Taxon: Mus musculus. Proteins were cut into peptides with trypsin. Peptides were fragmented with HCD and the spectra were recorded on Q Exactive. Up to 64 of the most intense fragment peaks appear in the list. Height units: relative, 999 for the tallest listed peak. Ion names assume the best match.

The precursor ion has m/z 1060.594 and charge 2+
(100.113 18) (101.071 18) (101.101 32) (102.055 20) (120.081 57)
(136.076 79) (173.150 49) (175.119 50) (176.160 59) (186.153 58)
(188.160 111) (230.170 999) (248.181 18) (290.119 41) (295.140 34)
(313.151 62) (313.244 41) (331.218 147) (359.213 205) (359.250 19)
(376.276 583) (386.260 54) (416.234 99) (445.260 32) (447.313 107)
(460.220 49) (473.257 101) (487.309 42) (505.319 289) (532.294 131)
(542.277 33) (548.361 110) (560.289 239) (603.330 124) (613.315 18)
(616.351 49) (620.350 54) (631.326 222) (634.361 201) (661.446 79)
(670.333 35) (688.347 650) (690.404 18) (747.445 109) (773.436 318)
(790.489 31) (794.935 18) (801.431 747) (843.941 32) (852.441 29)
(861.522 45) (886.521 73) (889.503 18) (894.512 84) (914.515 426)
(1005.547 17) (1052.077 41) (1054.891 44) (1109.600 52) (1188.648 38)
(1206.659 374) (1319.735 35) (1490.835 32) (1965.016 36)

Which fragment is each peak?
immonium Q 101.071 | immonium E 102.055 | immonium F 120.081 | cleaved tag 230.170 | int PSQ-H2O 295.140 | int PSQ 313.151 | a1+ 331.218 | b1+ 359.213 | y1-NH3+ 359.250 | y1+ 376.276 | b2+ 416.234 | a3+ 445.260 | int PSQF 460.220 | b3+ 473.257 | y2-H2O+ 487.309 | y2+ 505.319 | a4+ 532.294 | b4-H2O+ 542.277 | b4+ 560.289 | a5+ 603.330 | b5-H2O+ 613.315 | y3-H2O+ 616.351 | b5+ 631.326 | y3+ 634.361 | b6-H2O+ 670.333 | b6+ 688.347 | y4+ 747.445 | a7+ 773.436 | b7+ 801.431 | a8+ 886.521 | y5+ 894.512 | b8+ 914.515 | y6-NH3+ 1005.547 | parent-NH3++ 1052.077 | y7+ 1109.600 | y8-H2O+ 1188.648 | y8+ 1206.659 | y9+ 1319.735

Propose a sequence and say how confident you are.
[TMT6plex]-EGGSAGLIPSQFLEEK[TMT6plex] (prob. 90%)